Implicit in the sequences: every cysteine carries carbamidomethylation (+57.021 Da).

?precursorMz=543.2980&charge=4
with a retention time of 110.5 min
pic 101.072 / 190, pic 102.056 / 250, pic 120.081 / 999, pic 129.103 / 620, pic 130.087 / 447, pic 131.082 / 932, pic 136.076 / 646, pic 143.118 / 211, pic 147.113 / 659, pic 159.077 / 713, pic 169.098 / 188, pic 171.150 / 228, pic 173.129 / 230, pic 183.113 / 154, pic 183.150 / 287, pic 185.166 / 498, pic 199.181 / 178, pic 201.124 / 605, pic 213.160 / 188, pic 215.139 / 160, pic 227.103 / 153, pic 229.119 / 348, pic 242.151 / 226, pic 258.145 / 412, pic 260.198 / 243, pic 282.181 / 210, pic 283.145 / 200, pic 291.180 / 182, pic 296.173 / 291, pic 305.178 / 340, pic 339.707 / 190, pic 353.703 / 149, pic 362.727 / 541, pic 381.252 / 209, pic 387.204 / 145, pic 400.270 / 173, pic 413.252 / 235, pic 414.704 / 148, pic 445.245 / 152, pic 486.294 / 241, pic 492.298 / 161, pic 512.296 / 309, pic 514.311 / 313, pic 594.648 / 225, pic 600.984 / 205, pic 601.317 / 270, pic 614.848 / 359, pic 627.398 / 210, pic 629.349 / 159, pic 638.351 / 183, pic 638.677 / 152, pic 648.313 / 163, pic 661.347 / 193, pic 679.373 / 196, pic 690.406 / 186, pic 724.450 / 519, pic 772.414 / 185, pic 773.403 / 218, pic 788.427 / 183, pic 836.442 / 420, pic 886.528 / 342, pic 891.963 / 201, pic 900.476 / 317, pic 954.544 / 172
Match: SAVLQEARVFN(deam)ETPINPRK
Reliability: 95%
Also possible: none
Mods: deamidation on N11; Precursor error: +4.0 ppm; Organism: Homo sapiens; Residues the ladder does not order: S1-A2, E6-V9, F10-E12, P17-R18
Fragment annotation: 101.072 [Q immonium] | 102.056 [E immonium] | 120.081 [F immonium] | 129.103 [y1-H2O] | 130.087 [y1-NH3] | 131.082 [a2] | 147.113 [y1] | 159.077 [b2] | 185.166 [int(VL-CO)] | 213.160 [int(VL)] | 242.151 [y6+++] | 258.145 [b3] | 362.727 [y6++] | 400.270 [y3] | 413.252 [y7++] | 514.311 [y4] | 627.398 [y5] | 638.351 [y16+++] | 724.450 [y6] | 836.442 [y14++] | 891.963 [y15-NH3++] | 900.476 [y15++] | 954.544 [b9]

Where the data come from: The sample derives from Homo sapiens. Sample details: method: Q Exactive, LC-MS/MS. Cleaved with trypsin. Method used for fragmentation: HCD.